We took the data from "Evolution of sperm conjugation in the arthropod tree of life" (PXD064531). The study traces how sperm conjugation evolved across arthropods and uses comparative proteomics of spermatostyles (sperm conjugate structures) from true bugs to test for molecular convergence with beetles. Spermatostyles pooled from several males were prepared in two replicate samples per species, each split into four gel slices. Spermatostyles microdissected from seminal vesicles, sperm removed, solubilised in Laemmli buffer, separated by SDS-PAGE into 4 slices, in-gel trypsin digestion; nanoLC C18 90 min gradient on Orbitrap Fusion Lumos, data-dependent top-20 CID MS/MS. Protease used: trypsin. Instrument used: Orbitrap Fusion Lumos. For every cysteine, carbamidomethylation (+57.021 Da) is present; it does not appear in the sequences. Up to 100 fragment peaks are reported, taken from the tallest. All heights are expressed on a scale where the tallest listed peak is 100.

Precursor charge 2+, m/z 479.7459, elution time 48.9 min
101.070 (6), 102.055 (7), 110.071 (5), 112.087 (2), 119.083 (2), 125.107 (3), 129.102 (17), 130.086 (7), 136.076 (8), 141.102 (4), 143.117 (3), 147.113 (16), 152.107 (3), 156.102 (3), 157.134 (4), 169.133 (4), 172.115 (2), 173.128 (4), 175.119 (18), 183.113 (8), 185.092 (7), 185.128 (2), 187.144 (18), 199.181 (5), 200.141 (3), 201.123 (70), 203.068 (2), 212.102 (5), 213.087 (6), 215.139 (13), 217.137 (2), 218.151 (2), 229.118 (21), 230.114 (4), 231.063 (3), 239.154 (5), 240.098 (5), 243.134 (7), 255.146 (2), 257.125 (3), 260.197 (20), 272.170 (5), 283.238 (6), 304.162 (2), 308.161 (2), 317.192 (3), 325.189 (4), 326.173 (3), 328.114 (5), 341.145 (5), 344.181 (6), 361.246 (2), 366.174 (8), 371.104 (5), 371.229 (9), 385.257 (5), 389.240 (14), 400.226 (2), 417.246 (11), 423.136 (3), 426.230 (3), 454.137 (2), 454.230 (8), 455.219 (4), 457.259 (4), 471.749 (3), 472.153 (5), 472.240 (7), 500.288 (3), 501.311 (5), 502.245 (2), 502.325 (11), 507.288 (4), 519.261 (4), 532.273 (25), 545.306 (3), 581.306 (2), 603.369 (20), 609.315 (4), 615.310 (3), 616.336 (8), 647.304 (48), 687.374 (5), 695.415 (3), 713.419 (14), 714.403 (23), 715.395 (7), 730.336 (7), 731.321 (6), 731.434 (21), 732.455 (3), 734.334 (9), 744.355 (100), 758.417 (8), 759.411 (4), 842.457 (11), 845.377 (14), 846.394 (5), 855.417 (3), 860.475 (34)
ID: LTPDDIER
Reliability: 0.99
Modifications: none
Calculated monoisotopic mass: 957.4767 Da
Mass error: +0.5 ppm
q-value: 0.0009
Protein match: Uncharacterized protein (g.33059, A0A1B6FP92)
Neutral mass: 957.477 Da
Peak assignments: {"102.055": "imm. E", "112.087": "imm. R-NH3", "175.119": "y1", "187.144": "a2", "215.139": "b2", "304.162": "y2", "328.114": "internal PDD", "417.246": "y3", "532.273": "y4", "647.304": "y5", "744.355": "y6"}
Further peaks fit a co-eluting peptide: VEQTLELK (2+), giving y1 147.113, b2 229.118, y2 260.197, y3 389.240, y4 502.325, y5 603.369, y6 731.434, y7 860.475